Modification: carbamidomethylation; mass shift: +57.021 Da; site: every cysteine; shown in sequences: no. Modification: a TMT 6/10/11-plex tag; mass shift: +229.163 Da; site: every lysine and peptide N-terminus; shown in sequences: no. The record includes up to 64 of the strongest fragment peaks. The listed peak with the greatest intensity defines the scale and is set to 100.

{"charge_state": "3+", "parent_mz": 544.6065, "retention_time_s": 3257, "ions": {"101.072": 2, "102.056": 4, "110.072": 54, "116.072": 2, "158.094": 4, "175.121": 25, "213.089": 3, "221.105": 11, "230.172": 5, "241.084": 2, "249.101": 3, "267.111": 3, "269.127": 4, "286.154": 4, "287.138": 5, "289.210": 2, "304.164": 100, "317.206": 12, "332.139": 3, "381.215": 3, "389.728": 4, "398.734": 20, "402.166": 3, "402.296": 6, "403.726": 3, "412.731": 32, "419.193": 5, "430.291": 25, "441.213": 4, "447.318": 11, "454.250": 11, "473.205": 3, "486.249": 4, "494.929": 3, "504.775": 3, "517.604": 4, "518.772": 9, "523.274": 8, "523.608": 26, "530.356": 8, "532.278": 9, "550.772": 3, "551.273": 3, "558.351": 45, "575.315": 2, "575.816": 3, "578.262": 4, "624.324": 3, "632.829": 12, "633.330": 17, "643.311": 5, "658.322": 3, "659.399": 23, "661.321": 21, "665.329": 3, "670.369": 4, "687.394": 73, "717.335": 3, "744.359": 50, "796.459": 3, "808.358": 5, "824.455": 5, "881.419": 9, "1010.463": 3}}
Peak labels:
  175.121 y_1 +R
  304.164 y_2 +E
  419.193 y_3 +D
  532.278 y_4 +L
  661.321 y_5 +E
  808.358 y_6 +M[+15.9949]
  317.206 b_1 +S
  430.291 b_2 +L
  558.351 b_3 +Q
  687.394 b_4 +E
  824.455 b_5 +H
  412.731 b_5^2+
  486.249 b_6^2+ +M[+15.9949]
  550.772 b_7^2+ +E
  158.094 y_1-NH3
  286.154 y_2-H2O
  287.138 y_2-NH3
  402.166 y_3-NH3
  643.311 y_5-H2O
  744.359 y_6-CH4SO
  881.419 y_7-CH4SO
  1010.463 y_8-CH4SO
  670.369 b_4-NH3
  403.726 b_5-H2O^2+
  289.210 a_1
  402.296 a_2
  530.356 a_3
  659.399 a_4
  796.459 a_5
  523.274 prec-CH4SO^3+
  249.101 EH-H2O internal
  267.111 EH internal
  101.072 imm. Q
  102.056 imm. E
  110.072 imm. H
  230.172 whole tag
  551.273 b_7^2+ 13C
Leading candidate: SLQEHM[+15.9949]ELDER
P(correct): 99%
Mods: oxidation on M6
Bonds covered: 10 of 10
Protein match: Shikimate dehydrogenase (NADP(+)) (aroE, B8FQ94)
Position in protein: 131-141
Organism: Desulfitobacterium hafniense
Observed mass: 1630.798 Da
Residues the ladder does not order: none

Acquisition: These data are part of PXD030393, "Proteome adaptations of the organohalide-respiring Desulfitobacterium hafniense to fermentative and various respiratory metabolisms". The sample was taken from Desulfitobacterium hafniense DCB-2. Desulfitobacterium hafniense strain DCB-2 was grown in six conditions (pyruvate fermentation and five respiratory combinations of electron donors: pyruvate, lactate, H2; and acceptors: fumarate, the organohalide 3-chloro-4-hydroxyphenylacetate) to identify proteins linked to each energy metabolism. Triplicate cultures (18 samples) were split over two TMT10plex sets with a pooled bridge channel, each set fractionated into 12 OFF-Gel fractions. The digesting enzyme was trypsin. The mass spectrometer used was Orbitrap Fusion Lumos, with HCD as the fragmentation method.